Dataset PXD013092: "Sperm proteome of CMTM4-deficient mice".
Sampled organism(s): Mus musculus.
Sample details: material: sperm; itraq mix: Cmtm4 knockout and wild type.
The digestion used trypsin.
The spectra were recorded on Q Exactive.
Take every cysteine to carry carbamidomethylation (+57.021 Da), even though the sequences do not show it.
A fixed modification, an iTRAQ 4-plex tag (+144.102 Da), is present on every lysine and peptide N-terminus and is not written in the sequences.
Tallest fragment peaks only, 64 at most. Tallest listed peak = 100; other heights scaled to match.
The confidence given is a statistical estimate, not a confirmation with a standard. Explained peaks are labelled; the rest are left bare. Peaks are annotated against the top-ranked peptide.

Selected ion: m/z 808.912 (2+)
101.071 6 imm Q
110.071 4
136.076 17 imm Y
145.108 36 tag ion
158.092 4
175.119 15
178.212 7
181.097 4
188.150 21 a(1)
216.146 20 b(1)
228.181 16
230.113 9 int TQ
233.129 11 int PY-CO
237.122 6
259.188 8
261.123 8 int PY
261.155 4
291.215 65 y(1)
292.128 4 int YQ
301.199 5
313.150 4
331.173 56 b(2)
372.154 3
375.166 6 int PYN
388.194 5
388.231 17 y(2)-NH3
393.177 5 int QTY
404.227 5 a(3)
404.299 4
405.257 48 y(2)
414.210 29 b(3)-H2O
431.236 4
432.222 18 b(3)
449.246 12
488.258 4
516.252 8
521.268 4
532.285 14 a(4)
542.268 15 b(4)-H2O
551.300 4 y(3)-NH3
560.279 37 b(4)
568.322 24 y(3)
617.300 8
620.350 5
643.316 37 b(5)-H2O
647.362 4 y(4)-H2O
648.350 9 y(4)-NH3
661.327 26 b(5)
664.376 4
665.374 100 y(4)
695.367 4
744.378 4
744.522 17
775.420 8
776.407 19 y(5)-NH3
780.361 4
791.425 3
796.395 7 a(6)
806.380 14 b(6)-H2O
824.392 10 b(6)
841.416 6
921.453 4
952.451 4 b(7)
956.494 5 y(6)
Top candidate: ADTQTYQPYNK
Chance of being right: 0.99
PTMs: only the fixed ones | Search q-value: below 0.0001 | Protein match: Enhancer of rudimentary homolog (Erh, P84089) | Protein's organism: Mus musculus | Observed mass: 1615.809 Da